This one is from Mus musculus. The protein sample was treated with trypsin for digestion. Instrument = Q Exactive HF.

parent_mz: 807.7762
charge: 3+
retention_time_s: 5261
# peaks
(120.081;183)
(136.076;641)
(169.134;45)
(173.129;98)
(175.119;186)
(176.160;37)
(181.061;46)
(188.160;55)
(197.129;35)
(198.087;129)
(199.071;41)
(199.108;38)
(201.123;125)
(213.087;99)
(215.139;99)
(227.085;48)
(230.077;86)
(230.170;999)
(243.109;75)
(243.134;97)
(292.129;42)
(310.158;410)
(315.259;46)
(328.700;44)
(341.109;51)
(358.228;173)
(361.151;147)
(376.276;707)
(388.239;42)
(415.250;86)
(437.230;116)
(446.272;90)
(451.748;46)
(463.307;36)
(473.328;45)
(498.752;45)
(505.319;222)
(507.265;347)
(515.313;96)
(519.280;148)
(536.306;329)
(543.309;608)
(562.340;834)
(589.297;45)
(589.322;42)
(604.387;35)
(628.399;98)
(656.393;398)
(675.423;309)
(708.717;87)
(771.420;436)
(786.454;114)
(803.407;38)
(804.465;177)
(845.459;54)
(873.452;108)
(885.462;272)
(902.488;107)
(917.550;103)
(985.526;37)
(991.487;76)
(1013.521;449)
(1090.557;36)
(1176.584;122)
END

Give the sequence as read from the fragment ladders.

Precursor (3+) at m/z 807.7762: neutral mass 2420.307 Da.

Here is the y series, read from the C-terminus and starting from water plus a proton (19.018):
y1 376.276: +357.258 = K(+229.16)
y2 505.319: +129.043 = E
y3 562.340: +57.021 = G
y4 675.423: +113.083 = L/I
y5 804.465: +129.042 = E
y6 917.550: +113.085 = L/I
Last y ion to MH+: 1503.76 = unidentified residues

b ions, from the N-terminus, starting at a proton (1.007):
b1 358.228: +357.221 = Q with the terminal +229.16
b2 415.250: +57.022 = G
b3 543.309: +128.059 = Q
b4 656.393: +113.084 = L/I
b5 771.420: +115.027 = D
b6 885.462: +114.042 = N
b7 1013.521: +128.059 = Q
b8 1176.584: +163.063 = Y

The complement of y 917.550 lies 328.19 from b 1176.584: unidentified residues

From these steps alone: [+229.1629]-QGQLDNQY[328.19]LELGEK[+229.1629]. L stands for leucine or isoleucine, which have the same mass.

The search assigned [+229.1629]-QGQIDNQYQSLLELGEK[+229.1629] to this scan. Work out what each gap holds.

328.19 Da is QSL, whose residues add up to 328.175.
Whole peptide: calculated 2420.295 Da, measured 2420.307.

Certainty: high, 99%
Peak labels:
136.076: immonium Y
173.129: internal-SL-CO
201.123: internal-SL
215.139: internal-LE-CO
230.077: internal-DN
230.170: intact tag
243.109: internal-NQ
243.134: internal-LE
292.129: internal-QY
358.228: b1
376.276: y1
415.250: b2
505.319: y2
515.313: a3
543.309: b3
562.340: y3
628.399: a4
656.393: b4
675.423: y4
771.420: b5
786.454: y5-H2O
804.465: y5
885.462: b6
917.550: y6
985.526: a7
1013.521: b7
1176.584: b8